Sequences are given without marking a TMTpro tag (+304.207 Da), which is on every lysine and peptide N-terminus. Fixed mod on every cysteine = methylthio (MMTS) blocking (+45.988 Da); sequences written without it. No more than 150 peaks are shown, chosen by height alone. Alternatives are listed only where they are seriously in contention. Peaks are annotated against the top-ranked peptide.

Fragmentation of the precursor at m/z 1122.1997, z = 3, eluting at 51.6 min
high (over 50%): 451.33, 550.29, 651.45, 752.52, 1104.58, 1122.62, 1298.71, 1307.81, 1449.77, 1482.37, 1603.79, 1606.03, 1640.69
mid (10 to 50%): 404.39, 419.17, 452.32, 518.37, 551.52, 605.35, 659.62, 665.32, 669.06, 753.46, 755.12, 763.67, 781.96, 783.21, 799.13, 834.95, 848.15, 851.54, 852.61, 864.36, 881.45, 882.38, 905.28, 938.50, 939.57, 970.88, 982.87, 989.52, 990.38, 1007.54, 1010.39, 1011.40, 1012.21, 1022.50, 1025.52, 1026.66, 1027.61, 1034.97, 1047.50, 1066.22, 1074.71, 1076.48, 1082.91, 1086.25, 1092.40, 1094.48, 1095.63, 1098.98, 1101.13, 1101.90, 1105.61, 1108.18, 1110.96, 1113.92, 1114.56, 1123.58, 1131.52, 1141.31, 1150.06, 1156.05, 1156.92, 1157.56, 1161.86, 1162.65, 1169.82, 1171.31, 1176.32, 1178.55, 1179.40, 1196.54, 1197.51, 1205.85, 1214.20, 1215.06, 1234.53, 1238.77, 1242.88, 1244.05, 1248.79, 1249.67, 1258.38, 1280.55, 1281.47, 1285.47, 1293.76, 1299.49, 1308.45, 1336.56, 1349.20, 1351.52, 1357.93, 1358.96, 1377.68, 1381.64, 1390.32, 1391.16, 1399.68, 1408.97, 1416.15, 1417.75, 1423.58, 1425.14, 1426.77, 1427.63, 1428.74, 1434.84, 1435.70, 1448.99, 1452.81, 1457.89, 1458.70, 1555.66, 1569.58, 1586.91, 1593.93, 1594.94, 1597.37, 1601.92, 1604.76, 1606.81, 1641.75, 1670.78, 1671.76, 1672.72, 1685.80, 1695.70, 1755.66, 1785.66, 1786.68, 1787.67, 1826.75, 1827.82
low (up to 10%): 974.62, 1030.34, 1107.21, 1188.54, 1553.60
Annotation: 451.33 -> y1 +K; 550.29 -> y2 +V; 651.45 -> y3 +T; 752.52 -> y4 +T; 851.54 -> y5 +V; 938.50 -> y6 +S; 1025.52 -> y7 +S; 1336.56 -> y10 +SSH; 848.15 -> y13++ +DQD; 1242.88 -> y20++; 404.39 -> b1 +V; 518.37 -> b2 +N; 665.32 -> b3 +F; 881.45 -> b5 +SE; 1010.39 -> b6 +E; 1196.54 -> b8 +GE; 1426.77 -> b10 +TE; 1555.66 -> b11 +E; 1670.78 -> b12 +D; 1785.66 -> b13 +D; 1214.20 -> b19++; 1357.93 -> b22++ +SVT; 1457.89 -> b24++ +TV; 452.32 -> y1 isotope; 753.46 -> y4 isotope; 852.61 -> y5 isotope; 882.38 -> b5 isotope; 939.57 -> y6 isotope; 1197.51 -> b8 isotope
Top candidate: VNFSEEGETEEDDQDSSHSSVTTVK [0.99]
PTMs: only the fixed ones | Molecular formula: C127[13C]14H220N32[15N]4O58 | Calculated mass: 3363.5723 Da | Matched intensity: 24% | Organism: Homo sapiens

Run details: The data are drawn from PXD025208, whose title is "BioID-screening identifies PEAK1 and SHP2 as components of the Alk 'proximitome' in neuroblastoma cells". The sample was sourced from Homo sapiens. Proteins were cut into peptides with trypsin. Instrument and fragmentation method: Orbitrap Fusion Lumos, CID. The fragment scans are low resolution (about ±0.5 m/z).